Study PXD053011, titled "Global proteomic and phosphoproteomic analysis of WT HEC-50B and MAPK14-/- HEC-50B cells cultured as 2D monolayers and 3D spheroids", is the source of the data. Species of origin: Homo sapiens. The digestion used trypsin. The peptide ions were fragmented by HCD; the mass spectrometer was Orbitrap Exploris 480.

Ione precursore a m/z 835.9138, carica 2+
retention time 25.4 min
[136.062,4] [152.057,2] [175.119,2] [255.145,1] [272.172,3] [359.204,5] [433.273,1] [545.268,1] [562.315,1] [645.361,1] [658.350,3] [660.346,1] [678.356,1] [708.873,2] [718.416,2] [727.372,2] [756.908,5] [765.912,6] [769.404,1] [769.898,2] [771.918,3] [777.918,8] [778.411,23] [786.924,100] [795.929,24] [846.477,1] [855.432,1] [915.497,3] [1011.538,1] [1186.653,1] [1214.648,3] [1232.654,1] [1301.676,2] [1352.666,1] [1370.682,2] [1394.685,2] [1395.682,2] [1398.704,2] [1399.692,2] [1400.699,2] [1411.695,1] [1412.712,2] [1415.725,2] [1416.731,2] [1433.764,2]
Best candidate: [+304.2071]-QERQS[+79.9663]LGESPR 0.99
Mods: a TMTpro tag on the N-terminus and phosphorylation on S5
Chemical formula: C59[13C]7H113N20[15N]2O26P
Monoisotopic mass: 1669.8110 Da
Precursor error: +1.3 ppm
Backbone bonds with an ion: 9 of 10
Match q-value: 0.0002
Protein: Actin-binding LIM protein 1 (ABLIM1, O14639)
Position in protein: 418-428
Neutral mass: 1669.813 Da
Order taken from the database: G7-E8
Peak assignments: {"y1": 175.119, "y2": 272.172, "y3": 359.204, "y5": 545.268, "y6": 658.350, "b1": 433.273, "b2": 562.315, "b3": 718.416, "b4": 846.477, "y2-NH3": 255.145, "y7-H3PO4": 727.372, "y8-H3PO4": 855.432, "y9-H3PO4": 1011.538, "b5-H3PO4": 915.497, "b8-H3PO4": 1214.648, "b9-H3PO4": 1301.676, "precursor-H3PO4^2": 786.924}